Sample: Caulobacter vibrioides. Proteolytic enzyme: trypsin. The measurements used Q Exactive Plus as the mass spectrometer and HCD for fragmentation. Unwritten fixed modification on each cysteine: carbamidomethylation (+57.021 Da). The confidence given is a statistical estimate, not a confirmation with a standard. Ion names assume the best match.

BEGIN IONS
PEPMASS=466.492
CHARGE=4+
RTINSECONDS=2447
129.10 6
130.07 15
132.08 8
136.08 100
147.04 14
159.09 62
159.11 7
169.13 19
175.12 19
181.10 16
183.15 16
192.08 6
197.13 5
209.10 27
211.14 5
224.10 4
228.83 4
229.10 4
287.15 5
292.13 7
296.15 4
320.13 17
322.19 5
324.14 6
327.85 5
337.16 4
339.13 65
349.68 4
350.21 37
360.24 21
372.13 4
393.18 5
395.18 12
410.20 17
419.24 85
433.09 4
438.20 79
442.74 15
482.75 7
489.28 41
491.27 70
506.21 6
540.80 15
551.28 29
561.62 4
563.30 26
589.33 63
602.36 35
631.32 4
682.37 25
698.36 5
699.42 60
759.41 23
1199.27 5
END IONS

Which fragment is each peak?
136.08 → imm. Y
419.24 → y3
491.27 → y8++
589.33 → y10++
159.09 → imm. W
563.30 → internal-PPRPD
682.37 → y11++
442.74 → y7++
540.80 → y9++
395.18 → internal-AHW
482.75 → y8-NH3++
292.13 → b2
327.85 → y8+++
337.16 → internal-QAH
631.32 → y5

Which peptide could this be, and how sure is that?
YQAHWPVPPRPDFRP
Certainty: almost certain
Other contenders: none

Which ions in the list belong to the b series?
b2.

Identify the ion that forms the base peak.
The annotation at m/z 136.08 is imm. Y, which stands for the immonium ion of tyrosine.

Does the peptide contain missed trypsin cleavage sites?
Zero missed sites.